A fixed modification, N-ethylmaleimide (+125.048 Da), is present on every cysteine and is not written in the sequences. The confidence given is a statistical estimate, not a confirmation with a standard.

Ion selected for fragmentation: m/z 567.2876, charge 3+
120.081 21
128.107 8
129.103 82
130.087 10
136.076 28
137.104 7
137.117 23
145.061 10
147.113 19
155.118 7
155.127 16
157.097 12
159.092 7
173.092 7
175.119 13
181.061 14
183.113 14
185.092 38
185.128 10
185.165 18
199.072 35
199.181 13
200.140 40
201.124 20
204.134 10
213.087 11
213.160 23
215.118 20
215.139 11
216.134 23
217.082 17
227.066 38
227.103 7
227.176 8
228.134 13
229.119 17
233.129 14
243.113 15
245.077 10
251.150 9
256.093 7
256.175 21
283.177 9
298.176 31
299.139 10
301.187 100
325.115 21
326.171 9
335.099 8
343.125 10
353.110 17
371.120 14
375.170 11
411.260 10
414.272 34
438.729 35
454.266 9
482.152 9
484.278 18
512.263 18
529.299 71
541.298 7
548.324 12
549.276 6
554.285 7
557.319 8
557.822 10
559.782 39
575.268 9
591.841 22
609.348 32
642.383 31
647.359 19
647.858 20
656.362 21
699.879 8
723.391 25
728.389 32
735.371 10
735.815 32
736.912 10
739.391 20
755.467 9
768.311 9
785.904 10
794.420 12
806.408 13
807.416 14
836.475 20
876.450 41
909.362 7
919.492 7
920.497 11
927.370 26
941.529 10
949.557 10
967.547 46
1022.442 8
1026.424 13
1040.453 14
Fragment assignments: 147.113 is y1 +K, 204.134 is y2 +G, 301.187 is y3 +P, 414.272 is y4 +L, 529.299 is y5 +D, 642.383 is y6 +I, 755.467 is y7 +L, 967.547 is y9 +PD, 484.278 is y9^2, 548.324 is y10^2 +K, 591.841 is y11^2 +S, 656.362 is y12^2 +E, 699.879 is y13^2 +S, 728.389 is y14^2 +G, 785.904 is y15^2 +D, 245.077 is b2 +ED, 129.103 is y1-H2O, 130.087 is y1-NH3, 283.177 is y3-H2O, 647.359 is y12-H2O^2, 227.066 is b2-H2O, 371.120 is b4-H2O, 927.370 is b9-H2O, 1040.453 is b10-H2O, 217.082 is a2, 326.171 is int PDL, 454.266 is int KPDL, 554.285 is int PDLID, 647.858 is y12-H2O^2 13C
Hits:
#1 EDGSESKPDLIDLPGK (0.99)
Mods: none
Calculated mass: 1698.8312 Da
Error: +5.7 ppm
Bonds covered: 14 of 15
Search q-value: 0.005
Measured neutral mass: 1698.841 Da
Cleavage: one end was not made by the enzyme

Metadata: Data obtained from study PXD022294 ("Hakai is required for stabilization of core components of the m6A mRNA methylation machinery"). Taxonomy: Drosophila melanogaster. Sample conditions: strain: S2R+; material: cells; silac mix: Hakai knockdown (heavy) vs lacZ control knockdown (light), forward. The peptides come from proteins digested with trypsin. Data were collected with HCD fragmentation on Q Exactive Plus.